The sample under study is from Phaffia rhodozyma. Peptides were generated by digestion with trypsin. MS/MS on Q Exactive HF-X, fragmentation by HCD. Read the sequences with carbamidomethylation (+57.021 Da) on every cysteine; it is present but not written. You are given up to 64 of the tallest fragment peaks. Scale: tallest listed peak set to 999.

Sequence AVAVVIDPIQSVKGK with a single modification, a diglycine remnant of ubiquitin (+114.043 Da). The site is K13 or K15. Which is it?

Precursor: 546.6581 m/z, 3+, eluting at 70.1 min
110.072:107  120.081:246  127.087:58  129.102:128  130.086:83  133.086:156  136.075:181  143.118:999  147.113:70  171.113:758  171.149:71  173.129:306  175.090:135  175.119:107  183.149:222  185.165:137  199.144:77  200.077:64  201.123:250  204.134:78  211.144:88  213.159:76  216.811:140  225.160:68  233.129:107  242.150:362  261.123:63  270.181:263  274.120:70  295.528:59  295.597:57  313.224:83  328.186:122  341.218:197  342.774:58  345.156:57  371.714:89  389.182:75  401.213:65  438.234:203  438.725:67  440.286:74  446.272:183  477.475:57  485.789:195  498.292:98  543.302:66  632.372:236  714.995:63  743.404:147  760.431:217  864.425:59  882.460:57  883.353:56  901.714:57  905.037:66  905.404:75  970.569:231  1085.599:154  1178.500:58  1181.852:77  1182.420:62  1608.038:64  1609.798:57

With the modification on K13 there is a fit to y1 at 147.113 and y2 at 204.134; with it on K15 there is not. K13 is the site: AVAVVIDPIQSVK(gg)GK.

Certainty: almost certain
Peak labels: 147.113 -> y1, 204.134 -> y2, 446.272 -> y3, 632.372 -> y5, 760.431 -> y6, 970.569 -> y8, 485.789 -> y8²⁺, 1085.599 -> y9, 543.302 -> y9²⁺, 171.113 -> b2, 242.150 -> b3, 341.218 -> b4, 440.286 -> b5, 129.102 -> y1-H2O, 130.086 -> y1-NH3, 743.404 -> y6-NH3, 371.714 -> y6-H2O²⁺, 143.118 -> a2, 313.224 -> a4, 171.149 -> int VV-CO, 183.149 -> int PI-CO, 185.165 -> int VI-CO, 199.144 -> int VV, 211.144 -> int PI, 213.159 -> int VI, 270.181 -> int VAV, 328.186 -> int VID